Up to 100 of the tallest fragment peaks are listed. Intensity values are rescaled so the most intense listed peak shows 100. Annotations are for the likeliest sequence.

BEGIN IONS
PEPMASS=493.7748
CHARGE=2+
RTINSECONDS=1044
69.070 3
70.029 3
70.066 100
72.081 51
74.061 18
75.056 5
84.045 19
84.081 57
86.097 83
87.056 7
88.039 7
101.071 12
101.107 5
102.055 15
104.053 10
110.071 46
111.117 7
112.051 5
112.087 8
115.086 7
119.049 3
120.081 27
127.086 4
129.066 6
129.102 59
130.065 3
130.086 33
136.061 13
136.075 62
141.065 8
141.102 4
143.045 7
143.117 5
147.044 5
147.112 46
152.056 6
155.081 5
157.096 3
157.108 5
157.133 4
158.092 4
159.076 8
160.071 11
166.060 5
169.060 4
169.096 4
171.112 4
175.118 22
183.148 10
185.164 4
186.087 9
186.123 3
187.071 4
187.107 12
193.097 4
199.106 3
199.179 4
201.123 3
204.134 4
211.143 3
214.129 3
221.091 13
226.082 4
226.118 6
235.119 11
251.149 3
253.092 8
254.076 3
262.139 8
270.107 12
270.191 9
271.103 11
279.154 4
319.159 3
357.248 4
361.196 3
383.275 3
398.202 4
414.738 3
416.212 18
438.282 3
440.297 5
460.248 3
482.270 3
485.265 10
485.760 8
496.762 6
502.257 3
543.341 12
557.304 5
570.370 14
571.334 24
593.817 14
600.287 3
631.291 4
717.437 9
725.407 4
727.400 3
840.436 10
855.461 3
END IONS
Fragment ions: 70.07 = imm P | 84.08 = imm K-NH3 | 86.10 = imm L/I | 88.04 = imm D | 101.11 = imm K | 104.05 = imm M | 112.09 = imm R-NH3 | 129.10 = y1-H2O | 130.09 = y1-NH3 | 147.11 = y1 | 262.14 = y2 | 270.11 = internal-PGD | 270.19 = b2 | 319.16 = y3 | 383.28 = b3 | 398.20 = y4-H2O | 416.21 = y4 | 440.30 = b4 | 485.27 = precursor-NH3++ | 543.34 = a5 | 571.33 = b5 | 725.41 = b7 | 840.44 = b8
Proposed peptide: RLIGMPGDK
ID confidence: 99%
Modified residues: none
Formula: C42H75N13O12S
Calculated monoisotopic mass: 985.5379 Da
Organism: Caulobacter vibrioides
Residues the ladder does not order: R1-L2

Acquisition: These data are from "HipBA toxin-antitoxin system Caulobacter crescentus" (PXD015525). Source organism: Caulobacter vibrioides NA1000. Sample details: strain: NA1000; material: cells; genotype: wild type; time: exponential phase; medium: PYE; extract: SCX fraction, IMAC phosphopeptide enrichment. Digestion was done with trypsin. How were the spectra acquired? On Q Exactive, using HCD.